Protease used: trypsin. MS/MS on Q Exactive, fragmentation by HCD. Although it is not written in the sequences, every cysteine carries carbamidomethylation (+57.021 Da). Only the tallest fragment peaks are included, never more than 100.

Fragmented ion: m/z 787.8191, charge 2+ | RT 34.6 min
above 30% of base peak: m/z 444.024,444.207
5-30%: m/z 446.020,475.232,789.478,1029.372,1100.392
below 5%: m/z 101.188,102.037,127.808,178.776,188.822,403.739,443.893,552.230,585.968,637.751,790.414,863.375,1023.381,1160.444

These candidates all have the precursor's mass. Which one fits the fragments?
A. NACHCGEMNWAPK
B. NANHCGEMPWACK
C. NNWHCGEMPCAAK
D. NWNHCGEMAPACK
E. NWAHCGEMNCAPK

D: NWNHCGEMAPACK. Matched fragment ions of the b and y series: 0 for A, 0 for B, 4 for C, 7 for D and 3 for E.

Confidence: confident
Annotated peaks: 475.232: y4, 552.230: b4, 637.751: y11++, 863.375: y8, 1029.372: b8, 1100.392: b9, 1160.444: y10